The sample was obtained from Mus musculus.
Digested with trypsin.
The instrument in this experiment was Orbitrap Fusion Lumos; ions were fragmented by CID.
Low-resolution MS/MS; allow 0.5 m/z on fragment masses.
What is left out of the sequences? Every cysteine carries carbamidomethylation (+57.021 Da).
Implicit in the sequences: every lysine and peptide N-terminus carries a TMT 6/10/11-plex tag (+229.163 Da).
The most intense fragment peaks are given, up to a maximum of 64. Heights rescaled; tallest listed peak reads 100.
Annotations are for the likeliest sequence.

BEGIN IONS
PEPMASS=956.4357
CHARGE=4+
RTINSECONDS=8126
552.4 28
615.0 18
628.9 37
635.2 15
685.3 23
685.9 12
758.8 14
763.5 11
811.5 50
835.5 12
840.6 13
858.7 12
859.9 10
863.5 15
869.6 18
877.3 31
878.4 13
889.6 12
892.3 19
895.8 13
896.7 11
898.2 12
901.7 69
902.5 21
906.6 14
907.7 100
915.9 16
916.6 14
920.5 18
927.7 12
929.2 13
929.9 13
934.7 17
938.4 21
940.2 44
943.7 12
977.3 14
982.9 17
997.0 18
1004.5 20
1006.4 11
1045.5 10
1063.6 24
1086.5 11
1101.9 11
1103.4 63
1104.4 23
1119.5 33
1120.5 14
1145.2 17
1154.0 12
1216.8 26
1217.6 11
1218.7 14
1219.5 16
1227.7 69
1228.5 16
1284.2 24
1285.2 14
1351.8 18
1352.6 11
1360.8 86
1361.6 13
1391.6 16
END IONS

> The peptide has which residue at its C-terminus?
That is arginine (R).

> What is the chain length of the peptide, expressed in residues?
It contains 31 residues.

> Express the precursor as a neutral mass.
3821.714 Da, i.e. (m/z − 1.00728) × 4.

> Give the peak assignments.
635.2 = y5, 763.5 = y6 +Q, 877.3 = y7 +N, 1006.4 = y8 +E, 1103.4 = y9 +P, 552.4 = y9 2+, 1391.6 = y12 +SSN, 997.0 = y17 2+, 1154.0 = y20 2+ +QAD, 1227.7 = y21 2+ +F, 1284.2 = y22 2+ +L, 889.6 = b6, 1004.5 = b7 +D, 1119.5 = b8 +D, 628.9 = b9 2+ +H, 685.3 = b10 2+ +L, 758.8 = b11 2+ +F, 915.9 = b14 2+ +QAD, 811.5 = b19 3+, 1360.8 = b22 2+ +SSN, 907.7 = b22 3+, 878.4 = y7 isotope, 1104.4 = y9 isotope, 1120.5 = b8 isotope

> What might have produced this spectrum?
NFSPLTDDHLFQADRENSDSSNPENQNMNTR
Chance of being right: 0.99

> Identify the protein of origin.
Protein phosphatase 1 regulatory subunit 3A (Ppp1r3a, Q99MR9), residues 597 to 627.

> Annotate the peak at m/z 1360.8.
Ion b22 2+ is the peak at m/z 1360.8: the first 22 residues (NFSPLTDDHLFQADRENSDSSN), charge 2+.

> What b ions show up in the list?
b6, b7, b8, b9, b10, b11, b14, b19 and b22.